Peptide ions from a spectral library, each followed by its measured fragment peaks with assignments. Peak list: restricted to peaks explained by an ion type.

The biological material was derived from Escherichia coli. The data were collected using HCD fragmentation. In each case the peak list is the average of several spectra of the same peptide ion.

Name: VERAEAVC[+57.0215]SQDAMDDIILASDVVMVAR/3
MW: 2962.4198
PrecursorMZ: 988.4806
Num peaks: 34
101.071 44 immonium Q
102.055 21 immonium E
104.053 26 immonium M
112.087 8 immonium R-17
133.043 16 immonium C(cam)
158.092 10 y1-17
175.118 55 y1
201.123 45 a2
229.117 31 b2
229.128 12 y2-17
246.155 18 y2
284.123 12 int(SDV-18)
302.134 8 int(SDV)
331.124 12 int(SQD)
345.223 12 y3
362.100 23 int(MDD)
476.263 19 y4
491.154 20 int(C[+57.0215]SQD)
575.331 22 y5
585.296 30 b5
623.277 18 b11^2
656.334 40 b6
674.401 50 y6
727.407 27 a7
755.403 72 b7
789.425 27 y7
876.458 73 y8
915.433 35 b8
947.494 100 y9
1060.578 90 y10
1173.662 52 y11
1245.544 27 b11
1316.574 11 b12
1677.672 14 b15
Confidence: 0.99

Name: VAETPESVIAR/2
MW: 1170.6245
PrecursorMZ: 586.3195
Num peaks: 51
102.055 7 immonium E
143.118 36 a2
158.092 1 y1-17
169.097 2 int(SV-18)
171.113 54 b2
173.092 2 int(AE-28)
175.119 11 y1
181.097 2 int(TP-18)
185.128 1 int(IA)
185.165 2 int(VI-28)
187.108 1 int(SV)
199.108 5 int(TP)
201.087 10 int(AE)
203.102 4 int(ET-28)
213.087 10 int(ET-18)
213.159 2 int(VI)
227.102 7 int(PE)
231.097 8 int(ET)
246.156 5 y2
272.160 3 a3
284.124 4 int(AET-18)
296.124 2 int(PES-18)
300.155 16 b3
302.134 9 int(AET)
314.135 3 int(PES)
342.213 1 y3-17
359.239 7 y3
373.208 1 a4
377.217 3 y7-18^2
383.192 3 b4-18
386.221 34 y7^2
401.203 7 b4
413.203 3 int(PESV)
427.740 5 y8-18^2
436.745 6 y8^2
458.308 4 y4
492.262 2 y9-18^2
526.286 1 int(PESVI)
527.780 4 y10-18^2
545.340 20 y5
577.315 3 precursor-18^2
656.372 2 y6-18
674.382 11 y6
753.423 2 y7-18
754.410 3 y7-17
771.435 100 y7
872.482 23 y8
983.514 6 y9-18
1001.525 23 y9
1054.550 1 y10-18
1072.562 10 y10
Confidence: 0.99

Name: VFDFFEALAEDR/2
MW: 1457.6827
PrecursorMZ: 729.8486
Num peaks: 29
102.055 3 immonium E
112.087 3 immonium R-17
120.081 100 immonium F
158.092 4 y1-17
175.119 43 y1
219.149 68 a2
247.144 26 b2
249.123 2 int(FE-28)
267.149 7 int(FF-28)
273.119 6 y2-17
277.118 8 int(FE)
290.146 17 y2
295.144 7 int(FF)
348.155 7 int(FEA)
362.171 47 b3
419.188 8 y3
424.186 3 int(FFE)
473.199 4 y4-17
481.245 7 a4
490.225 22 y4
509.239 5 b4
539.214 4 int(DFFE)
603.309 21 y5
674.347 42 y6
803.388 48 y7
950.457 55 y8
1097.526 31 y9
1212.552 61 y10
1359.620 9 y11
Confidence: 0.99